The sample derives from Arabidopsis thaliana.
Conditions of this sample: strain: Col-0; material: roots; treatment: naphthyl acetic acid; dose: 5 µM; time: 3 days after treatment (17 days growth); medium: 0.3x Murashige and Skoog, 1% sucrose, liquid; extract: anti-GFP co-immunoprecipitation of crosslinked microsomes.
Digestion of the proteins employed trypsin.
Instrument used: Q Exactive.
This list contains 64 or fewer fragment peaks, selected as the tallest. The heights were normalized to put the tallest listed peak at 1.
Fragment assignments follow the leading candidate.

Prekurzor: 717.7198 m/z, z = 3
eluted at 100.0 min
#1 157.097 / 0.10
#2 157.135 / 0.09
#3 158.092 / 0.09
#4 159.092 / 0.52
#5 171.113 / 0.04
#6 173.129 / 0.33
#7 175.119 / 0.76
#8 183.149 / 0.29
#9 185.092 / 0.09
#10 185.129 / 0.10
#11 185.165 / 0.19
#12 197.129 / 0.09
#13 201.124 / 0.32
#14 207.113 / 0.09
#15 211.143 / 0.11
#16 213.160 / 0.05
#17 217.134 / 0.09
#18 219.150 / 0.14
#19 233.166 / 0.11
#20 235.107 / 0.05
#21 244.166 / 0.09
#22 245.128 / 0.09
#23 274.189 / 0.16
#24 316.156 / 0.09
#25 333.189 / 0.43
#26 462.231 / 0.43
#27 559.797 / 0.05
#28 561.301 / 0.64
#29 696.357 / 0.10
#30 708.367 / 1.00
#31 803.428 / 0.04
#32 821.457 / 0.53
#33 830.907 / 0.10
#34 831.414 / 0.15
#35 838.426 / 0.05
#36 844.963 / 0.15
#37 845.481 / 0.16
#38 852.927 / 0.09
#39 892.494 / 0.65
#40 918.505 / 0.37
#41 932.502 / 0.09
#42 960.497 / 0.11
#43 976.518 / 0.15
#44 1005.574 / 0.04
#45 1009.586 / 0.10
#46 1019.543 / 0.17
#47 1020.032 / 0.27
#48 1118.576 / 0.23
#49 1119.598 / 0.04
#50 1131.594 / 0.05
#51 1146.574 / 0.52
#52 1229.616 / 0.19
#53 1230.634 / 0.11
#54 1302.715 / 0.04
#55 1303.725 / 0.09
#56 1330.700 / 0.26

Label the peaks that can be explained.
- y(1), 175.119
- y(3), 333.189
- y(4), 462.231
- y(5), 561.301
- y(6), 708.367
- y(7), 821.457
- y(8), 892.494
- y(9), 1005.574
- y(14)++, 844.963
- y(15)++, 918.505
- y(17)++, 1019.543
- b(2), 201.124
- b(3), 316.156
- b(8), 960.497
- b(9), 1146.574
- b(11), 1330.700
- y(1)-NH3, 158.092
- a(2), 173.129
- a(8), 932.502
- a(9), 1118.576
- int(LA-CO), 157.135
- int(LA), 185.129
- int(FP-CO), 217.134
- int(FP), 245.128
- Imm-W, 159.092

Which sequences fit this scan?
LSDFPRPFWLALFVEGTR 99%

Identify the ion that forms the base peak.
The signal at m/z 708.367 corresponds to y(6), namely the last 6 residues (FVEGTR), charge 1+.

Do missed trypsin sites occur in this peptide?
No missed cleavages.

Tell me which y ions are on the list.
y1, y3, y4, y5, y6, y7, y8, y9, y14, y15 and y17.